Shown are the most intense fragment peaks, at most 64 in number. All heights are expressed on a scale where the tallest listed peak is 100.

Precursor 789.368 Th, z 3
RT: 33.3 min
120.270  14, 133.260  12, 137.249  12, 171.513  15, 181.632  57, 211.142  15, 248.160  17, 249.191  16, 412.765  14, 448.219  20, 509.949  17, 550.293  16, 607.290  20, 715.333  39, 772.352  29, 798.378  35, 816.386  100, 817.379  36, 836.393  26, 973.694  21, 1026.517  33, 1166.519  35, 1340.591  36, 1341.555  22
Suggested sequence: VSRDDAATPLSSSDQTQETETK (fairly confident, 90%)
Modifications: none
Elemental formula: C94H156N28O43
Theoretical neutral mass: 2365.0881 Da
Share of listed intensity explained: 63%
Bond coverage: 7 of 21
From protein: (thale cress) hypothetical protein (AXX17_At1g48980, A0A178W6Q7)
Location: 56-77
Precursor neutral mass: 2365.082 Da
Peptide ends: one end was not made by the enzyme
Identified fragments:
211.14	int(PL)
248.16	y2
448.22	b9-H2O(2+)
607.29	y5
715.33	b7
798.38	b8-H2O
816.39	b8
817.38	y15-H2O(2+)
836.39	y7
1026.52	b10
1166.52	y10
1340.59	y12

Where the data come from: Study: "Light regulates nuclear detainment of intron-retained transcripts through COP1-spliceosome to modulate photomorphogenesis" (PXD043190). Source species: Arabidopsis thaliana. Proteins were digested with trypsin. How were the spectra acquired? On Orbitrap Fusion, using HCD.